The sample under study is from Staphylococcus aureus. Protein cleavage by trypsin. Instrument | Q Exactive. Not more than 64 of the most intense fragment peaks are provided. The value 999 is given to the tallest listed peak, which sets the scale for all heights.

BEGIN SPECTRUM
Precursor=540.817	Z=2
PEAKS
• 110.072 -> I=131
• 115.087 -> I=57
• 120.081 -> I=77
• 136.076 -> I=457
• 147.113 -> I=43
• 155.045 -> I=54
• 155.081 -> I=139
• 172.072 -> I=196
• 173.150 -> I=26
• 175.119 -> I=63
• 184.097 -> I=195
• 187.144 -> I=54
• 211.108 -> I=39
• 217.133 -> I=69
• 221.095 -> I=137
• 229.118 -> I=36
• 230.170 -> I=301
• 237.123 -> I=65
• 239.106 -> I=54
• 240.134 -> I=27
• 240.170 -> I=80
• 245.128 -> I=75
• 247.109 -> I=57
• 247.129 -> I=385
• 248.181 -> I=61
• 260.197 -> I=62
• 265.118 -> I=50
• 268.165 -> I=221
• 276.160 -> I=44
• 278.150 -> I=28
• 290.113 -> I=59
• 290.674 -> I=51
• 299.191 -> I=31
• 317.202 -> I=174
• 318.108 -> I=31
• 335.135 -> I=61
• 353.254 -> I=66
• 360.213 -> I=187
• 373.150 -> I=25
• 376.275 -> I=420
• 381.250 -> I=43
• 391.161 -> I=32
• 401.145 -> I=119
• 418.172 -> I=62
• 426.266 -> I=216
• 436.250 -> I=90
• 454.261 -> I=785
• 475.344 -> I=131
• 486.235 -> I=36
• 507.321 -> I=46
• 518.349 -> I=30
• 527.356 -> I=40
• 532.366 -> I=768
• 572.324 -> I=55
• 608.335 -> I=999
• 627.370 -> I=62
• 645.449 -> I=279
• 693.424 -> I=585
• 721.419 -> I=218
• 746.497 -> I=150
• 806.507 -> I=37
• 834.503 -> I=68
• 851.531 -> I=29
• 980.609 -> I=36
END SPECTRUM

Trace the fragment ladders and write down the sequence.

With m/z 540.817 and charge 2+, the precursor has a neutral mass of 1079.619 Da.

y ladder, read from the C-terminal end, beginning with water plus a proton (19.018):
y1 376.275: +357.257 = K(+229.16)
y2 475.344: +99.069 = V
y3 532.366: +57.022 = G
y4 645.449: +113.083 = L/I
y5 746.497: +101.048 = T
The last y ion falls 334.13 short of MH+, which corresponds to a stretch of undetermined residues

b series, N-terminal residue first, counted from a proton (1.007):
b2 172.072: +171.065 = a gap consistent with G + N
b3 335.135: +163.063 = Y

Partial sequence: {171.065}YTLGVK(tmt). Each L may be isoleucine.

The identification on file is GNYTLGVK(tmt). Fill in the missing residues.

- GN: calculated 171.064, observed 171.065
Total: 1079.618 Da calculated, 1079.619 Da from the precursor.

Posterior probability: 99%
Peak annotations: imm(Y) (136.08), b2-NH3+ (155.05), b2+ (172.07), tag ion (230.17), b3-NH3+ (318.11), b3+ (335.14), y1+ (376.28), b4-H2O+ (418.17), y2+ (475.34), y3+ (532.37), y4+ (645.45), y5+ (746.50)